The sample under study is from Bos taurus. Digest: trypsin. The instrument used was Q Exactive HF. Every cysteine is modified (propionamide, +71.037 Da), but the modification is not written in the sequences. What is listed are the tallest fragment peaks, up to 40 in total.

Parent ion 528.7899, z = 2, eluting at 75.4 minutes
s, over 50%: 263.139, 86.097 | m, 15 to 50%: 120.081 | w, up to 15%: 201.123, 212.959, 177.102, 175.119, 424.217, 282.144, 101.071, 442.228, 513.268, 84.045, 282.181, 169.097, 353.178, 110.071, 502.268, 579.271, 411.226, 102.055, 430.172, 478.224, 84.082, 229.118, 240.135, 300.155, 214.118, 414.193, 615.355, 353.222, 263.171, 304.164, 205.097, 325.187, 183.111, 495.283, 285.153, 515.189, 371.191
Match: EVAAAAPALPF
Confidence: high
Error: +0.1 ppm | Intensity explained: 74% | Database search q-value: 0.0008 | Protein's organism: Bos taurus | Measured neutral mass: 1055.565 Da | Peptide ends: one end was not made by the enzyme
Fragment assignments: 84.045 -> imm. E-H2O; 86.097 -> imm. L/I; 102.055 -> a(1); 120.081 -> imm. F; 169.097 -> AP internal; 201.123 -> a(2); 214.118 -> AAA internal; 229.118 -> b(2); 240.135 -> AAP internal; 263.139 -> y(2); 282.144 -> b(3)-H2O; 282.181 -> PAL internal; 285.153 -> AAAA internal; 300.155 -> b(3); 353.178 -> b(4)-H2O; 371.191 -> b(4); 424.217 -> b(5)-H2O; 442.228 -> b(5); 513.268 -> b(6); 615.355 -> y(6)